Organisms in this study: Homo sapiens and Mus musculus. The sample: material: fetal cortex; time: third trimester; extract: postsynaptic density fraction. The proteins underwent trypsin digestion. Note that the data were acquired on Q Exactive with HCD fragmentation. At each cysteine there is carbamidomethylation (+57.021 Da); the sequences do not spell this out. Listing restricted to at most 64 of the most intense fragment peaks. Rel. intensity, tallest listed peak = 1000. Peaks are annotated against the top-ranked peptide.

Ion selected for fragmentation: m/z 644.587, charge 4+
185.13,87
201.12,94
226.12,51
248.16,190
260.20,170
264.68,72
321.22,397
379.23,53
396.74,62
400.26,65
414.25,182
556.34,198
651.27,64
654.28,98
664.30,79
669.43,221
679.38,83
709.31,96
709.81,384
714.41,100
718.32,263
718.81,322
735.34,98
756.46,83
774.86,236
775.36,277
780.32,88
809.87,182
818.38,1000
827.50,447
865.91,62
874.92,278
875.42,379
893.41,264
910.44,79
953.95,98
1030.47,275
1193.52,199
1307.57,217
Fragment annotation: y2 (248.16), y5 (651.27), y6 (780.32), y7 (893.41), y8 (1030.47), y9 (1193.52), y10 (1307.57), y10++ (654.28), y11++ (718.32), y12++ (774.86), y13++ (818.38), y14++ (874.92), y15++ (910.44), y16++ (953.95), b5 (556.34), b6 (669.43), b7 (756.46), b8 (827.50), b8++ (414.25), y11-H2O++ (709.31), y11-NH3++ (709.81), y13-NH3++ (809.87), y14-H2O++ (865.91), int(AL) (185.13), int(LS) (201.12), y11++ 13C (718.81), y12++ 13C (775.36), y14++ 13C (875.42)
Call: KKDALLSALSIQNYHLECNETK (firm)
Molecular formula: C111H183N31O37S
Calculated mass: 2574.3112 Da
Matched intensity: 84%
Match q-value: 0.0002
Precursor neutral mass: 2574.319 Da
Residues the ladder does not order: K1-L5, C18-E20, T21-K22